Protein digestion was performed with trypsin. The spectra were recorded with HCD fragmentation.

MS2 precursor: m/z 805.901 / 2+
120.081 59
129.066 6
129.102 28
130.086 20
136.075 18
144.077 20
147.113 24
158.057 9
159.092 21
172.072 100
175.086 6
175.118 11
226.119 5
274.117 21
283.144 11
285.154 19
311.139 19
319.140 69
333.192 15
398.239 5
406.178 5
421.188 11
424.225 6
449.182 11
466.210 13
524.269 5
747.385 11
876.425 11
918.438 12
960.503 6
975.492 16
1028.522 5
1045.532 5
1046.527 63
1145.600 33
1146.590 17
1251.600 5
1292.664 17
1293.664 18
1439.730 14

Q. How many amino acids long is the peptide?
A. It contains 12 residues.

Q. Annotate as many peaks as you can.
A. 147.11 is y1 +K; 333.19 is y2 +W; 747.39 is y5 +REE; 876.43 is y6 +E; 975.49 is y7 +V; 1046.53 is y8 +A; 1145.60 is y9 +V; 1292.66 is y10 +F; 1439.73 is y11 +F; 172.07 is b1 +[Carbamyl]-Q; 319.14 is b2 +F; 466.21 is b3 +F; 129.10 is y1-H2O; 130.09 is y1-NH3; 1028.52 is y8-H2O; 449.18 is b3-NH3; 144.08 is a1; 120.08 is immonium F; 159.09 is immonium W; 1293.66 is y10 isotope

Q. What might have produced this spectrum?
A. [Carbamyl]-QFFVAVEREEWK
Certainty: 0.99

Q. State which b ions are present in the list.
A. b1, b2 and b3.

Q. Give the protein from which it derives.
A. Eukaryotic initiation factor 4A-III (EIF4A3, P38919), residues 253 to 264.

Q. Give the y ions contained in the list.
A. y1, y2, y5, y6, y7, y8, y9, y10 and y11.